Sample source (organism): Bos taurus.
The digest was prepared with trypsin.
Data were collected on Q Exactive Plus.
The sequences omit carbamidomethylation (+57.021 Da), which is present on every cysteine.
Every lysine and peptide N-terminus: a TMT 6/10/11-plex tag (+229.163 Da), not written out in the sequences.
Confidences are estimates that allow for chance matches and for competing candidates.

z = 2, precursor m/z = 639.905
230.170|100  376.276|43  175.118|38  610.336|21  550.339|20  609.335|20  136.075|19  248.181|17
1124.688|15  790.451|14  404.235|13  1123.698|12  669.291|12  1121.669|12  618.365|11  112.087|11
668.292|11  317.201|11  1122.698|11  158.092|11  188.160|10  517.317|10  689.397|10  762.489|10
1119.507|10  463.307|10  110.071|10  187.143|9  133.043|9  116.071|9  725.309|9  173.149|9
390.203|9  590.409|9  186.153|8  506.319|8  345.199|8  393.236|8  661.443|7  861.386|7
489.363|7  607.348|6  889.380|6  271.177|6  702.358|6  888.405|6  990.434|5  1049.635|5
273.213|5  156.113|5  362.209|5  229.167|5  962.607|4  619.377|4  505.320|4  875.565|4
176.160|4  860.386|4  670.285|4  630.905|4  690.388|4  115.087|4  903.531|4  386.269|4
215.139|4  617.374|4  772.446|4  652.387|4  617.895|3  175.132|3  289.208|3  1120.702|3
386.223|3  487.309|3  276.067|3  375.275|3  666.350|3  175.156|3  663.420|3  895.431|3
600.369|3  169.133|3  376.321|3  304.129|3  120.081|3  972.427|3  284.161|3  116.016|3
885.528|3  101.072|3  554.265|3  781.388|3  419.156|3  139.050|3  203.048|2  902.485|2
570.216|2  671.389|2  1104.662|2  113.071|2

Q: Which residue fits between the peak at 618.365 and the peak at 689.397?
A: Here the gap is 71.032, a match for alanine (A) with its residue mass of 71.037.

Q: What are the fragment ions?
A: y(1) 376.276; y(2) 489.363; y(3) 590.409; y(4) 661.443; y(5) 762.489; y(6) 875.565; y(7) 962.607; b(1) 317.201; b(2) 404.235; b(3) 517.317; b(4) 618.365; b(5) 689.397; b(6) 790.451; b(7) 903.531; b(2)-H2O 386.223; b(5)-H2O 671.389; b(6)-H2O 772.446; b(7)-H2O 885.528; a(1) 289.208; parent-H2O 2+ 630.905; tag ion 230.170

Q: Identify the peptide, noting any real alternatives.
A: SSLTATIK
Estimated confidence: very high
Next best: nothing close